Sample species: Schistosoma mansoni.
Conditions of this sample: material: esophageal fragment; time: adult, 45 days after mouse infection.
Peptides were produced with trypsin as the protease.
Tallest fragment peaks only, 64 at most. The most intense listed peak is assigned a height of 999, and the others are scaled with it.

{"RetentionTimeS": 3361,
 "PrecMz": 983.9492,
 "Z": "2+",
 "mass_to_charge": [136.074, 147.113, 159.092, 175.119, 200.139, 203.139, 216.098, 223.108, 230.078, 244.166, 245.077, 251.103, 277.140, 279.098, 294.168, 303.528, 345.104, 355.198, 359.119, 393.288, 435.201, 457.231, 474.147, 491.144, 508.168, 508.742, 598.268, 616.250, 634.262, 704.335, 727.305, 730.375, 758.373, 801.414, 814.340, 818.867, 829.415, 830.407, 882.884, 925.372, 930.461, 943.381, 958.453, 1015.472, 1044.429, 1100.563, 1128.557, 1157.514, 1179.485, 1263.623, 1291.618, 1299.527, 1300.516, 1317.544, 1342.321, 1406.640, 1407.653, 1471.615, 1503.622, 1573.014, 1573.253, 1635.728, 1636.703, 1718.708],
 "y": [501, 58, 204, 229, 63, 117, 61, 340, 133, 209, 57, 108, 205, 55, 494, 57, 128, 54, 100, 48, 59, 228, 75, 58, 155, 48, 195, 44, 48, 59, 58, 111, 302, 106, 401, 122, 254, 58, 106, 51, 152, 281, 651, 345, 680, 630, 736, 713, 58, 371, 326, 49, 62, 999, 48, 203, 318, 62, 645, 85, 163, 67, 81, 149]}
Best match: HRYPGFAEGLYDNDELA [99%]
Mass error: -0.9 ppm
Matched intensity: 49%
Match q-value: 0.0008
From protein: Secreted protein (G4VFV9)
Protein's organism: Schistosoma mansoni
Peak labels:
mz,ion
203.14,y2 +LA
294.17,b2 +HR
457.23,b3 +Y
758.37,b6 +PGF
829.42,b7 +A
958.45,b8 +E
1015.47,b9 +G
1128.56,b10 +L
1291.62,b11 +Y
1406.64,b12 +D
1635.73,b14 +ND
882.88,b15++ +E
277.14,b2-NH3
730.38,a6
801.41,a7
930.46,a8
1100.56,a10
1263.62,a11
345.10,DND internal
359.12,NDE internal
474.15,DNDE internal
508.17,YDND internal
136.07,imm(Y)
1407.65,b12 13C